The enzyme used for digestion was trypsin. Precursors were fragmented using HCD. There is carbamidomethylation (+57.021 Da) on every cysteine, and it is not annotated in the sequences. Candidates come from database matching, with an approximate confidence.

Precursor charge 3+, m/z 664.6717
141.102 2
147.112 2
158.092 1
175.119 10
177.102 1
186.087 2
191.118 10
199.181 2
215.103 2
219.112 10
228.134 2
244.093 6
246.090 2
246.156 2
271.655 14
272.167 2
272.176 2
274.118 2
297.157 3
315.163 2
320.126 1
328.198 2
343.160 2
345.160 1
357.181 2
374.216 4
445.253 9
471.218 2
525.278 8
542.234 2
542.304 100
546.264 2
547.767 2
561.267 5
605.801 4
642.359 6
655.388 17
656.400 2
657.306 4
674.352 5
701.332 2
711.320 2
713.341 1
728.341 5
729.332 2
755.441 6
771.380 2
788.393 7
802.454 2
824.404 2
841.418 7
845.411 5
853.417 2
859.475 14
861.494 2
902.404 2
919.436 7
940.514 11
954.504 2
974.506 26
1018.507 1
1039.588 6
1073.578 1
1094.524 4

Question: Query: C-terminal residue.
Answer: R (arginine).

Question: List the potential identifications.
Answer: AFVDQINMVDGFLPAQAR
Confidence: near certain

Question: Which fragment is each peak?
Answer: 158.092 y1-NH3+ | 175.119 y1+ | 191.118 a2+ | 215.103 int. VD | 219.112 b2+ | 228.134 int. IN | 244.093 int. DQ | 246.090 int. NM | 246.156 y2+ | 271.655 y5++ | 297.157 int. PAQ | 320.126 int. DGF | 328.198 y6++ | 343.160 int. VDQ | 345.160 int. NMV | 374.216 y3+ | 445.253 y4+ | 471.218 int. DQIN | 525.278 y5-NH3+ | 542.304 y5+ | 561.267 b5+ | 655.388 y6+ | 674.352 b6+ | 788.393 b7+ | 802.454 y7+ | 859.475 y8+ | 902.404 b8-NH3+ | 919.436 b8+ | 974.506 y9+ | 1018.507 b9+ | 1073.578 y10+

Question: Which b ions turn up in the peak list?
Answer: b2, b5, b6, b7, b8 and b9.

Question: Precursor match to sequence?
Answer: The error is -0.1 ppm, given a calculated m/z of 664.6718.

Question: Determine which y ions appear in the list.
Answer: y1, y2, y3, y4, y5, y6, y7, y8, y9 and y10.